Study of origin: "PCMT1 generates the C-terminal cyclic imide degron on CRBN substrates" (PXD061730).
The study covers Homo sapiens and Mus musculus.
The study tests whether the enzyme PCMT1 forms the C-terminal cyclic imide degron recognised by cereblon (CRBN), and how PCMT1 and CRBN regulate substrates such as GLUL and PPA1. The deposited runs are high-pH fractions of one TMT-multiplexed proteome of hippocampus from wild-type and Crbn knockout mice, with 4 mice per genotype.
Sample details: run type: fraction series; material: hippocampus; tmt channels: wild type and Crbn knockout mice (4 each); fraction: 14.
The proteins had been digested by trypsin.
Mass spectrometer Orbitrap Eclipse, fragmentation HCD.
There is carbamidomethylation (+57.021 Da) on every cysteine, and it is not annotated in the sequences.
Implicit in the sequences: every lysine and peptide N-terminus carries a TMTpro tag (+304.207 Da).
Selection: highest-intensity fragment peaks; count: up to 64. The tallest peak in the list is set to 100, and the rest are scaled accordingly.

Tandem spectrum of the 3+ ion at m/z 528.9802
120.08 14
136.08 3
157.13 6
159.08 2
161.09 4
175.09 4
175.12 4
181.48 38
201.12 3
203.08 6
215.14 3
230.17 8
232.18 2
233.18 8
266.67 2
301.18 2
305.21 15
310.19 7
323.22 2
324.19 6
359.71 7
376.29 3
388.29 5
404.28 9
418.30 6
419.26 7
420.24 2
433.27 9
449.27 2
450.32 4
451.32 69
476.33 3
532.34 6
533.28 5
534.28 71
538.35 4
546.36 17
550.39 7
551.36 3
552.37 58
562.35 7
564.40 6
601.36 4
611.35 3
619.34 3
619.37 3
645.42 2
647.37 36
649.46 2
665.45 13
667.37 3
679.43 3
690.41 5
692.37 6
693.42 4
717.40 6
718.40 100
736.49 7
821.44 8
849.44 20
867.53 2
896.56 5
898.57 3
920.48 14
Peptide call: NDIAMAITK
How sure: 99%
Elemental formula: C57[13C]14H123N13[15N]4O20S
Calculated mass: 1583.9202 Da
Error: -0.9 ppm
Matched intensity: 62%
Bond coverage: 8 of 8
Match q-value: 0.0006
Precursor neutral mass: 1583.919 Da
Fragment annotation: b4 718.40, b2 534.28, y1 451.32, y2 552.37, b3 647.37, b5 849.44, whole tag 305.21, b6 920.48, y3 665.45, b1 419.26, y4 736.49, internal-AM 203.08, a4 690.41, internal-AM-CO 175.09, internal-IT 215.14, a3 619.37, y5 867.53